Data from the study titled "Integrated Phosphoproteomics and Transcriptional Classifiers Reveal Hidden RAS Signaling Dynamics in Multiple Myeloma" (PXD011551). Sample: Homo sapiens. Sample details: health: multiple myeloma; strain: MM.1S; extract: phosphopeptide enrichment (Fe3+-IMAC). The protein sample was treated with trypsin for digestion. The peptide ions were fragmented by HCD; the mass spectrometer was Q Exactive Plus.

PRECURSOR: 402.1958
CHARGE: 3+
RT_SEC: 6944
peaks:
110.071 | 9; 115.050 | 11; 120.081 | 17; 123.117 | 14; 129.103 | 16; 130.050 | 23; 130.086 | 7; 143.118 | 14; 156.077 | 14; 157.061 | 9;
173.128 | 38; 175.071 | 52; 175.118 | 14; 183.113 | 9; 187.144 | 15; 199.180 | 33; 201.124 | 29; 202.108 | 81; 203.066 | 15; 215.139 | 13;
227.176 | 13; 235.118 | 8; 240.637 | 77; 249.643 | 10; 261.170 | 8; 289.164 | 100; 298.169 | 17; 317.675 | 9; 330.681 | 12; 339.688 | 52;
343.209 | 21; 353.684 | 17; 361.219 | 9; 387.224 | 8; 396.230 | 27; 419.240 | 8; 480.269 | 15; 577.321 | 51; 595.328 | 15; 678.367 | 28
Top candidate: DSLIT[Phospho]PHVSR, 75%; DSLITPHVS[Phospho]R, 20%
Precursor neutral mass: 1203.566 Da
Fragment assignments (first sequence): Imm-H = 110.071; internal SL-CO = 173.128; a2 = 175.071; y1 = 175.118; internal SL-H2O = 183.113; internal LI-CO = 199.180; internal SL = 201.124; b2 = 203.066; internal LI = 227.176; internal PH = 235.118; y4-H2O^2+ = 240.637; y4^2+ = 249.643; y5-H2O^2+ = 289.164; y5^2+ = 298.169; y6-H3PO4^2+ = 339.688; y3-H2O = 343.209; y3 = 361.219; y7-H3PO4^2+ = 396.230; y4-H2O = 480.269; y5-H2O = 577.321; y5 = 595.328; y6-H3PO4 = 678.367